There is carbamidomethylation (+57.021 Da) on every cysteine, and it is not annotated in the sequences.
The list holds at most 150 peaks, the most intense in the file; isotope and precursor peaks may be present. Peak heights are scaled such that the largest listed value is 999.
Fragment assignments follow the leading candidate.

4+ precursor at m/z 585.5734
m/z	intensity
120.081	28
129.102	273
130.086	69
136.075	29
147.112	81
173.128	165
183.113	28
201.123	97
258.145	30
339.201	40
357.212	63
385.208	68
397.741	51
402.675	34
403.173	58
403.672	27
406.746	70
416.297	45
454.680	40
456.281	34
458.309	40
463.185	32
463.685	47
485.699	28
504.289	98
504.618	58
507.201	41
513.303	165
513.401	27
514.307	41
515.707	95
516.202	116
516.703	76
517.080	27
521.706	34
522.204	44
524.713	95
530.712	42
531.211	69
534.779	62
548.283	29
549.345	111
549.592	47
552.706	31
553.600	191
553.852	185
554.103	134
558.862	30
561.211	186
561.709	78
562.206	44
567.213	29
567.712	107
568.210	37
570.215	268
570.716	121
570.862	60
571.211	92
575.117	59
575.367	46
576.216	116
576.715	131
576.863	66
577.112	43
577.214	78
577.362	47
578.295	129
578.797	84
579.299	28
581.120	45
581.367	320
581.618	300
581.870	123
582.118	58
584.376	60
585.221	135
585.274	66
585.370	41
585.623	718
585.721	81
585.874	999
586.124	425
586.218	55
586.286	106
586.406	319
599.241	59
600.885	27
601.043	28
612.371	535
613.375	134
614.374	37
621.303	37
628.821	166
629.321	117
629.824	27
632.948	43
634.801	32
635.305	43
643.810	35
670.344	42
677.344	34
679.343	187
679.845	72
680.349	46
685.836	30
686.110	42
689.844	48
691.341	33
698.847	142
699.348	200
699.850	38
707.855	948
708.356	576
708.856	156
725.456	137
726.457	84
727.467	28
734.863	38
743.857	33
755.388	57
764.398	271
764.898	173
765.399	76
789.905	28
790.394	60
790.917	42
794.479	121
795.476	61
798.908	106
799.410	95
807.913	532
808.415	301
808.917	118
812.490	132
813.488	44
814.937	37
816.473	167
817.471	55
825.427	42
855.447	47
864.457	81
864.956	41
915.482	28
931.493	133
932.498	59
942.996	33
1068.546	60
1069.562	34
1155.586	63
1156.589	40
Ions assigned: 147.112 y1+, 816.473 y7+, 931.493 y8+, 1068.546 y9+, 534.779 y9++, 1155.586 y10+, 578.295 y10++, 628.821 y11++, 679.343 y12++, 707.855 y13++, 764.398 y14++, 807.913 y15++, 864.457 y16++, 357.212 b3+, 456.281 b4+, 513.303 b5+, 612.371 b6+, 725.456 b7+, 812.490 b8+, 406.746 b8++, 790.917 b16++, 129.102 y1-H2O+, 130.086 y1-NH3+, 670.344 y12-H2O++, 698.847 y13-H2O++, 699.348 y13-NH3++, 755.388 y14-H2O++, 798.908 y15-H2O++, 855.447 y16-H2O++, 339.201 b3-H2O+, 794.479 b8-H2O+, 397.741 b8-H2O++, 584.376 a6+, 173.128 internal-IS-CO, 183.113 internal-IS-H2O, 201.123 internal-IS, 258.145 internal-SLG, 385.208 internal-VEVG, 514.307 b5+ 13C, 578.797 y10++ 13C, 579.299 y10++ 13C2, 613.375 b6+ 13C, 614.374 b6+ 13C2, 629.321 y11++ 13C, 629.824 y11++ 13C2, 679.845 y12++ 13C, 680.349 y12++ 13C2, 699.850 y13-NH3++ 13C, 708.356 y13++ 13C, 708.856 y13++ 13C2, 726.457 b7+ 13C, 764.898 y14++ 13C, 765.399 y14++ 13C2, 795.476 b8-H2O+ 13C, 799.410 y15-H2O++ 13C, 808.415 y15++ 13C, 808.917 y15++ 13C2, 813.488 b8+ 13C, 817.471 y7+ 13C, 864.956 y16++ 13C, 932.498 y8+ 13C, 1156.589 y10+ 13C
Proposed peptides:
1. KVEVGVISLGTTSHDGTQRQVK | almost certain
PTMs: none
Molecular formula: C99H171N31O34
Calculated monoisotopic mass: 2338.2605 Da
Precursor error: +1.7 ppm
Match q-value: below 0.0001
Taxon: Trichoplusia ni
Order taken from the database: K1-E3, T17-V21

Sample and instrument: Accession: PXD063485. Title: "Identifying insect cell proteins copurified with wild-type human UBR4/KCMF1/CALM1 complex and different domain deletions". Source species: Trichoplusia ni. Conditions of this sample: strain: High Five cells; material: purified recombinant human UBR4/KCMF1/CALM1 complex with copurified insect proteins; extract: HisTrap affinity and size-exclusion purification. Enzymatic digestion was performed using trypsin. MS/MS on Orbitrap Exploris 480, fragmentation by HCD.